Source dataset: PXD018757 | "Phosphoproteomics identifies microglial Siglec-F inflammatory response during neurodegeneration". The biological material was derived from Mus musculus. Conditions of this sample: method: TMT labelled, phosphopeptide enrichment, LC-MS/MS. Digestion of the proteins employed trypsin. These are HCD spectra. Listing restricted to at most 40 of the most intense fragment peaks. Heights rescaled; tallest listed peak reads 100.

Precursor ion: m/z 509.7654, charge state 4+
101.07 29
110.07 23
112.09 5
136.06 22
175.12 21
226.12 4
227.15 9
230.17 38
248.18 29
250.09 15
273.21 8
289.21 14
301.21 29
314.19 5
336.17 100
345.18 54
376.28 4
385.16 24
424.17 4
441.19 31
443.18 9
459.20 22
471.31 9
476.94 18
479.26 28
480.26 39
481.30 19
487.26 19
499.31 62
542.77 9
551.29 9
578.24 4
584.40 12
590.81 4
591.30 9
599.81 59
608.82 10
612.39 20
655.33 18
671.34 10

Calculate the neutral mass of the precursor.
Neutral mass = 4 × (m/z − 1.00728) = 2035.032 Da.

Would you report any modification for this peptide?
Yes - a TMT 6/10/11-plex tag on the N-terminus and phosphorylation on S9.

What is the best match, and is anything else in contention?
{"[TMT6plex]-APTIQPQHS[Phospho]HEAVRR": "confident, 99%"}

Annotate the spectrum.
immonium Q = 101.07, immonium H = 110.07, immonium R-NH3 = 112.09, y1 = 175.12, cleaved tag = 230.17, a1 = 273.21, b1 = 301.21, y2-NH3 = 314.19, y7-NH3(2+) = 459.20, a3 = 471.31, b3-H2O = 481.30, y8-H3PO4(2+) = 487.26, b3 = 499.31, y9-H3PO4(2+) = 551.29, a4 = 584.40, y10-H3PO4(2+) = 599.81, b4 = 612.39

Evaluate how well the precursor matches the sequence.
m/z calculated: 509.7652. Resulting error: +0.5 ppm.

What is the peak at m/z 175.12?
The signal at m/z 175.12 is annotated y1: the last residue (R), charge 1+.

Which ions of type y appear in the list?
y1.

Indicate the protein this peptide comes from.
Protein FAM131B (Fam131b, Q3TY60), residues 94 to 108.